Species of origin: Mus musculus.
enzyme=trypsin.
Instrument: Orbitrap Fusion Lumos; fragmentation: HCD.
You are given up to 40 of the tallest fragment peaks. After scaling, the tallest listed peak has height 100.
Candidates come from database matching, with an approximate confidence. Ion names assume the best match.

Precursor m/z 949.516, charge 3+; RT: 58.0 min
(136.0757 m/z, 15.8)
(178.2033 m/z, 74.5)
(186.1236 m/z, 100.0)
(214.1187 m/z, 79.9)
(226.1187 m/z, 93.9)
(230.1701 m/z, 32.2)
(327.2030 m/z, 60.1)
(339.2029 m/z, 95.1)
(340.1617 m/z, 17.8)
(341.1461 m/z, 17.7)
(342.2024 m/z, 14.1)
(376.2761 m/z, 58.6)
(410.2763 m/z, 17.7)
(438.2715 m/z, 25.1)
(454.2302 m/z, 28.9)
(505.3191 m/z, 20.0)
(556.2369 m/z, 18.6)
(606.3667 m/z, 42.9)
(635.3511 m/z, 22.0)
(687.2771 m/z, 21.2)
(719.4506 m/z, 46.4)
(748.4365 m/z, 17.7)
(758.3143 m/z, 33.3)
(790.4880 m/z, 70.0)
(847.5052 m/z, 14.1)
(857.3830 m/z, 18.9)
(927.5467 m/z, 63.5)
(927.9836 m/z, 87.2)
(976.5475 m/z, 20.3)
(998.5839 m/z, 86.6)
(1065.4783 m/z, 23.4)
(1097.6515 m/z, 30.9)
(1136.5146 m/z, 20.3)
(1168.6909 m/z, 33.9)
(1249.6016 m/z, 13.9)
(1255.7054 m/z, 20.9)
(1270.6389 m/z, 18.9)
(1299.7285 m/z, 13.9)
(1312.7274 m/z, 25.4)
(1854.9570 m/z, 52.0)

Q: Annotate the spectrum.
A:
376.2761	y1
505.3191	y2
606.3667	y3
719.4506	y4
790.4880	y5
927.5467	y6
998.5839	y7
1097.6515	y8
1168.6909	y9
1299.7285	y10
1854.9570	y17
927.9836	y17++
214.1187	b2
327.2030	b3
186.1236	a2
226.1187	internal-PQ
339.2029	internal-PQL
340.1617	internal-PGGGA
341.1461	internal-DPQ
342.2024	internal-LLD
438.2715	internal-PQLV
454.2302	internal-LDPQ
230.1701	cleaved tag

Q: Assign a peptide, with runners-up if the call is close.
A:
1. NVLLDPQLVPGGGASEMAVAHALTEK[+229.1629] (confidence 0.99)

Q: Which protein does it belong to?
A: T-complex protein 1 subunit gamma (Cct3, P80318), residues 400 to 425.

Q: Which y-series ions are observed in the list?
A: y1, y2, y3, y4, y5, y6, y7, y8, y9, y10 and y17.

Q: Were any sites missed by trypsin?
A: None.

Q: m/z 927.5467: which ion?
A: Peak m/z 927.5467 -> y6: the last 6 residues (HALTEK), charge 1+.